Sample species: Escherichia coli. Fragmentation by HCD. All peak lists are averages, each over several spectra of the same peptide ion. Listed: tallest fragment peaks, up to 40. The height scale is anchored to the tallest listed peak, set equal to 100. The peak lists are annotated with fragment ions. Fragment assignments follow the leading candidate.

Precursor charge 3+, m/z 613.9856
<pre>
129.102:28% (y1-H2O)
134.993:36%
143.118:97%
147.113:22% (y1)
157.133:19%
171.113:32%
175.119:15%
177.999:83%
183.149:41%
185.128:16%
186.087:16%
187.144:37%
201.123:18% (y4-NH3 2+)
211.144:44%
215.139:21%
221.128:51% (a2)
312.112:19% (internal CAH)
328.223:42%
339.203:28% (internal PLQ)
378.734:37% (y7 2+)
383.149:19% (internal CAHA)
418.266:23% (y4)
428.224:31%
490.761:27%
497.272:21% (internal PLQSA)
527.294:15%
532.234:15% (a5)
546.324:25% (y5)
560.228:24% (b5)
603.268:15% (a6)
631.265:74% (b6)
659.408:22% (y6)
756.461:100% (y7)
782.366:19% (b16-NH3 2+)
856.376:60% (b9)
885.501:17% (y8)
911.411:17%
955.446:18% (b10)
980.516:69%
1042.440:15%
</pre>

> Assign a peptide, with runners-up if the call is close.
TFCAHAPGAVEPLQSAIK [firm, 99%]

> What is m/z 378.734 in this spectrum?
Identity of m/z 378.734: y7 2+ - the last 7 residues (PLQSAIK), charge 2+.

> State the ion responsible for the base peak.
Identity of m/z 756.461: y7 - the last 7 residues (PLQSAIK), charge 1+.